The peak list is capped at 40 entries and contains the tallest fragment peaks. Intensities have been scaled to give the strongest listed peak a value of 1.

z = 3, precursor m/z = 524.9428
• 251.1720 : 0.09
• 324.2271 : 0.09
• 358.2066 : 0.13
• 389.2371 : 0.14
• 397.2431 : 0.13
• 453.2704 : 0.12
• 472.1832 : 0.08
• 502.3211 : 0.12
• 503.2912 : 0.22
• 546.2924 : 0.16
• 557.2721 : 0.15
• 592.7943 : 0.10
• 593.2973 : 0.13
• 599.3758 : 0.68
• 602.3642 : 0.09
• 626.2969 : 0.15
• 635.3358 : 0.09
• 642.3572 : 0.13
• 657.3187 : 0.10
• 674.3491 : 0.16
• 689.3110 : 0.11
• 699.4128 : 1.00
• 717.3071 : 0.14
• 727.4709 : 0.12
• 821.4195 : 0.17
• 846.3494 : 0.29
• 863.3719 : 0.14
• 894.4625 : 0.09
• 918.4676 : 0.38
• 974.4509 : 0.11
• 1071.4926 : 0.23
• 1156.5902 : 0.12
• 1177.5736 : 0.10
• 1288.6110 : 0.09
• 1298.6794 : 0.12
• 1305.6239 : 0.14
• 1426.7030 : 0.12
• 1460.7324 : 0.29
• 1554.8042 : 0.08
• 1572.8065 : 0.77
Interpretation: [Delta:H(2)C(2)]-LKEC[Carbamidomethyl]C[Carbamidomethyl]EKPLLEK, 85%
Modifications: an acetaldehyde adduct on the N-terminus, carbamidomethylation on C4 and carbamidomethylation on C5
Intensity explained: 50%
Backbone bonds with an ion: 9 of 11
Protein: Albumin (ALB, P02768)
Residues: 299-310
Residues the ladder does not order: L1-K2, L10-E11
Matched peaks:
mz,ion
251.1720,b2-NH3
324.2271,int(PLL)
389.2371,y3
397.2431,b3
453.2704,int(PLLE)
502.3211,y4
557.2721,b4
592.7943,b9^2+
593.2973,b9^2+ isotope
599.3758,y5
689.3110,a5
717.3071,b5
727.4709,y6
846.3494,b6
974.4509,b7
1071.4926,b8
1288.6110,y10-NH3
1305.6239,y10
1426.7030,b11
1572.8065,parent

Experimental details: Organism: Homo sapiens. Enzyme: trypsin. Instrument | timsTOF Pro. Where isotope peaks gave a fragment's charge, it was converted to its singly charged m/z.